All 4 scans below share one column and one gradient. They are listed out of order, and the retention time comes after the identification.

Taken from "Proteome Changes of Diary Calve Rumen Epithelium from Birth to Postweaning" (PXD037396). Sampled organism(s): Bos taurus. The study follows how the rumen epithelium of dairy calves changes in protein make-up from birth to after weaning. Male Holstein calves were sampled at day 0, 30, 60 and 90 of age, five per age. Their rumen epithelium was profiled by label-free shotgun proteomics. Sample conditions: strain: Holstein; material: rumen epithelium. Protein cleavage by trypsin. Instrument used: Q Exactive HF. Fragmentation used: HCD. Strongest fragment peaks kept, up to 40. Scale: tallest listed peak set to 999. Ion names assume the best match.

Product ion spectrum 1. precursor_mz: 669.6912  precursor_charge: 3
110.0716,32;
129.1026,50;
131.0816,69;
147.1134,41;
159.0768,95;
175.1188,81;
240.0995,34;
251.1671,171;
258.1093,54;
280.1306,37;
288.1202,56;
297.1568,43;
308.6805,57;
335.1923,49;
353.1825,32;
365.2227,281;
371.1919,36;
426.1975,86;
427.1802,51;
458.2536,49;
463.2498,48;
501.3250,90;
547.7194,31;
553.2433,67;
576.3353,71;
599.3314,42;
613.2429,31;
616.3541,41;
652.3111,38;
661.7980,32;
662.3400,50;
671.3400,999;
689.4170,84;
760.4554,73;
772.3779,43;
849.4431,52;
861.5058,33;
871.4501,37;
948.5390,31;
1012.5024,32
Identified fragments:
147.1134  y1 +K
335.1923  y3 +TS
463.2498  y4 +Q
576.3353  y5 +I
689.4170  y6 +L
760.4554  y7 +A
861.5058  y8 +T
948.5390  y9 +S
159.0768  b2 +SA
288.1202  b3 +E
772.3779  b7
871.4501  b8 +V
129.1026  y1-H2O
131.0816  a2
Ranking:
- SAELNKEVTSSTALIQTSK [99%]
Elution time: 27.3 minutes

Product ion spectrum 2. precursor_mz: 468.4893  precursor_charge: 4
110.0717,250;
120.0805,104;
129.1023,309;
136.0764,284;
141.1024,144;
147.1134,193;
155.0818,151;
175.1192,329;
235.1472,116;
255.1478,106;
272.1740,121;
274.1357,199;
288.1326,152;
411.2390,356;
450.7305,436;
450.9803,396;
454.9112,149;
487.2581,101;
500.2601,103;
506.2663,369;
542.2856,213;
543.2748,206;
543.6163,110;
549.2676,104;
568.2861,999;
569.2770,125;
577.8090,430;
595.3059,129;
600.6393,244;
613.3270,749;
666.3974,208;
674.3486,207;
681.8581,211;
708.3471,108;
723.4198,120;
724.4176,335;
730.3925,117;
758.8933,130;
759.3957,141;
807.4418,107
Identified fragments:
175.1192  y1 +R
272.1740  y2 +P
666.3974  y6
542.2856  y9++ +C(+57.02)TR
577.8090  y10++ +A
613.3270  y11++ +A
681.8581  y12++ +H
454.9112  y12+++
730.3925  y13++ +P
487.2581  y13+++
758.8933  y14++ +G
506.2663  y14+++
568.2861  y16+++ +GE
600.6393  y17+++ +P
450.7305  y17++++
255.1478  y2-NH3
141.1024  a2
155.0818  int PG
110.0717  imm H
450.9803  y17++++ M+1
759.3957  y14++ M+1
Ranking:
- APGEGPHAAC(+57.02)TRPPSIPR [99%]
Elution time: 15.2 minutes

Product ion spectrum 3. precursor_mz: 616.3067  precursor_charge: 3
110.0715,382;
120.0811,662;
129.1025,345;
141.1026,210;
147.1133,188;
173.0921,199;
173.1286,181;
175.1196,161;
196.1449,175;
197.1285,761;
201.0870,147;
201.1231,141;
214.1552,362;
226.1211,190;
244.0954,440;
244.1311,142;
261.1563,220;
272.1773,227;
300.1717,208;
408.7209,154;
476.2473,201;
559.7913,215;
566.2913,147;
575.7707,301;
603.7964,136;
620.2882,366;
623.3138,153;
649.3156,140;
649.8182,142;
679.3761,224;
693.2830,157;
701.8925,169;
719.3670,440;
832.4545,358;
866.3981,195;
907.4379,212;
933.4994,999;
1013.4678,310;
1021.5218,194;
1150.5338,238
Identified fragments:
147.1133  y1 +K
261.1563  y2 +N
476.2473  y4 +SQ
623.3138  y5 +F
866.3981  y7 +NE
1013.4678  y8 +F
1150.5338  y9 +H
575.7707  y9++
129.1025  y1-H2O
244.1311  y2-NH3
566.2913  b5-H2O
679.3761  b6-H2O
408.7209  b7-H2O++
603.7964  b10-H2O++
214.1552  a2
110.0715  imm H
120.0811  imm F
Ranking:
- QIDQVLHFNEFSQNK [99%]
Elution time: 39.9 minutes

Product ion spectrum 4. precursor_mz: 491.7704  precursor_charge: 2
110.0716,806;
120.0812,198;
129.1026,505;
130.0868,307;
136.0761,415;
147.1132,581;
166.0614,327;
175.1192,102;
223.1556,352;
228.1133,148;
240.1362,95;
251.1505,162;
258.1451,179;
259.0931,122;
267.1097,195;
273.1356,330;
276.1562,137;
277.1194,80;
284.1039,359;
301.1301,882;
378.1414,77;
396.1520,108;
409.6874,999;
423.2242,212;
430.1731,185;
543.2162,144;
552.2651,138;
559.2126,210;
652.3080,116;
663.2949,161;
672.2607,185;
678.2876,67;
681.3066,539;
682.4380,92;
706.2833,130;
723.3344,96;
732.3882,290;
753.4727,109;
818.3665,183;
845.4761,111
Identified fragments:
147.1132  y1 +K
732.3882  y7
845.4761  y8 +I
251.1505  b2 +HI
652.3080  b6
723.3344  b7 +A
129.1026  y1-H2O
130.0868  y1-NH3
223.1556  a2
110.0716  imm H
Ranking:
- HISANEALK [99%]
Further peaks fit a co-eluting peptide: YHEEFEK/2 at m/z 491.22, with y2 276.1562, b2 301.1301, y3 423.2242, b3 430.1731, y4 552.2651, b4 559.2126, y5 681.3066, b5 706.2833, y6 818.3665
Elution time: 10.3 minutes